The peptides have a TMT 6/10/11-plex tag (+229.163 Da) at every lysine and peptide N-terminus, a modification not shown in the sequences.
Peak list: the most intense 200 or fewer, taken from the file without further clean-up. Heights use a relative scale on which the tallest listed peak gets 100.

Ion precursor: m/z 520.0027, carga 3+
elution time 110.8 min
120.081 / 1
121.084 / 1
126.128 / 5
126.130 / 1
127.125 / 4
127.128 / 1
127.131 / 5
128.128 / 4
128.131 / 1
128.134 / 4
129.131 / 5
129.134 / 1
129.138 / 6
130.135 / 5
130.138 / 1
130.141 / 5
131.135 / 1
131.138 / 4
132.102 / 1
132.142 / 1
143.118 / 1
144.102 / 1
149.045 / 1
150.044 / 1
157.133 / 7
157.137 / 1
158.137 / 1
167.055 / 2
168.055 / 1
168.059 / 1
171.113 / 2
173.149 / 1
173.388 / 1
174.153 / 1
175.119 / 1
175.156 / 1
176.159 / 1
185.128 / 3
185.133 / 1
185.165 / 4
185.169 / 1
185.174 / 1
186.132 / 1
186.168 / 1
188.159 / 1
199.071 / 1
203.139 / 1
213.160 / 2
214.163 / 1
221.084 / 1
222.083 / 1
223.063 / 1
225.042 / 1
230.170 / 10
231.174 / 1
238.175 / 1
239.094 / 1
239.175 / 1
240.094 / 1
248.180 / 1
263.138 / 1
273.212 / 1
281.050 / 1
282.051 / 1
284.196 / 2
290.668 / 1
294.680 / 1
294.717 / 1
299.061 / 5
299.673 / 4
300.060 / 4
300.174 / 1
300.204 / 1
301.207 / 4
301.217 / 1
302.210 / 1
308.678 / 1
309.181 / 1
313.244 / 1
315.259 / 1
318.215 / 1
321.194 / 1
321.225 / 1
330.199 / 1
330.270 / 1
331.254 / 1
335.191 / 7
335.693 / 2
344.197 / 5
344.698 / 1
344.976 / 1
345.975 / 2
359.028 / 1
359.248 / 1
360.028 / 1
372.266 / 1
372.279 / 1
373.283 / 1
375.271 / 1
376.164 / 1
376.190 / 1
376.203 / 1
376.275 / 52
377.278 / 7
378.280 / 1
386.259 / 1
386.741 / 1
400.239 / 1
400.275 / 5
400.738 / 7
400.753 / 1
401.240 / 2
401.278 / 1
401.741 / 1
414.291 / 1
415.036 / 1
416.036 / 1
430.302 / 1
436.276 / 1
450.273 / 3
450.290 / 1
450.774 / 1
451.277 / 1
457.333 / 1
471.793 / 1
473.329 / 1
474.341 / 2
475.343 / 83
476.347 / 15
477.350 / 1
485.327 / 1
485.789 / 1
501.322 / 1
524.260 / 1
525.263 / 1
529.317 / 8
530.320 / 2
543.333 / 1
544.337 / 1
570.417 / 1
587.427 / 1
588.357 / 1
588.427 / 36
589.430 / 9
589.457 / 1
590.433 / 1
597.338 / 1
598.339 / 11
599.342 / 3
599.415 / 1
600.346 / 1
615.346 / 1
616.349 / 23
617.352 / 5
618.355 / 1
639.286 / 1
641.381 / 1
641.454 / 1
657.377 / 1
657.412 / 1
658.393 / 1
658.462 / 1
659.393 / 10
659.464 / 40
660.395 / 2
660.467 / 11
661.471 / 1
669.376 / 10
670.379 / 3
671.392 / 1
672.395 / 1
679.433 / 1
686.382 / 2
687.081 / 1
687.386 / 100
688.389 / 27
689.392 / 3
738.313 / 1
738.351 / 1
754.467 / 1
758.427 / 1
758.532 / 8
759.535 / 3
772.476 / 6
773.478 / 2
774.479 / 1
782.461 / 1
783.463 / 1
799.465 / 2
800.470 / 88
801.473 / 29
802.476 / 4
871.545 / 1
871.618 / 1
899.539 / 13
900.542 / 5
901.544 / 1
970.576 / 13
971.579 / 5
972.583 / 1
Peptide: AVESALVAIVK
Confidence in the match: firm, 99%
Bonds covered: 10 of 10
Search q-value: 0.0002
Protein: Ketimine reductase mu-crystallin (Dmel\CG4872, Q8SY58)
Position in protein: 26-36
Organism: Drosophila melanogaster
Residues whose order the peaks leave open: none
Fragment annotation: 376.28 [y1 +K], 475.34 [y2 +V], 238.18 [y2²⁺], 588.43 [y3 +I], 294.72 [y3²⁺], 659.46 [y4 +A], 758.53 [y5 +V], 871.62 [y6 +L], 301.21 [b1 +A], 400.28 [b2 +V], 529.32 [b3 +E], 616.35 [b4 +S], 687.39 [b5 +A], 800.47 [b6 +L], 899.54 [b7 +V], 970.58 [b8 +A], 359.25 [y1-NH3], 457.33 [y2-H2O], 570.42 [y3-H2O], 641.45 [y4-H2O], 598.34 [b4-H2O], 669.38 [b5-H2O], 782.46 [b6-H2O], 273.21 [a1], 372.28 [a2], 501.32 [a3], 588.36 [a4], 659.39 [a5], 772.48 [a6], 871.55 [a7], 143.12 [int(VA-CO)], 157.13 [int(AL-CO)], 171.11 [int(VA)], 185.13 [int(AL)], 185.17 [int(LV-CO)], 213.16 [int(LV)], 284.20 [int(ALV)], 230.17 [cleaved tag], 126.13 [reporter ion], 126.13 [reporter ion], 127.13 [reporter ion], 127.13 [reporter ion], 127.13 [reporter ion], 128.13 [reporter ion], 128.13 [reporter ion], 128.13 [reporter ion], 129.13 [reporter ion], 129.13 [reporter ion], 129.14 [reporter ion], 130.14 [reporter ion], 130.14 [reporter ion], 130.14 [reporter ion], 131.14 [reporter ion], 131.14 [reporter ion], 132.14 [reporter ion 13C], 158.14 [int(AL-CO) 13C], 214.16 [int(LV) 13C], 231.17 [cleaved tag 13C], 302.21 [b1 13C], 373.28 [a2 13C], 377.28 [y1 13C], 378.28 [y1 13C2], 476.35 [y2 13C], 477.35 [y2 13C2], 530.32 [b3 13C], 589.43 [y3 13C], 590.43 [y3 13C2], 599.34 [b4-H2O 13C], 600.35 [b4-H2O 13C2], 617.35 [b4 13C], 618.36 [b4 13C2], 660.40 [a5 13C], 660.47 [y4 13C], 661.47 [y4 13C2], 670.38 [b5-H2O 13C], 688.39 [b5 13C], 689.39 [b5 13C2], 759.54 [y5 13C], 773.48 [a6 13C], 774.48 [a6 13C2], 783.46 [b6-H2O 13C], 801.47 [b6 13C], 802.48 [b6 13C2], 900.54 [b7 13C], 901.54 [b7 13C2], 971.58 [b8 13C], 972.58 [b8 13C2]

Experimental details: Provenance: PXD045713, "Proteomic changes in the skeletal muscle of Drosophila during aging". Sample from Drosophila melanogaster. The digestion used trypsin. Which instrument and fragmentation? Orbitrap Fusion and HCD.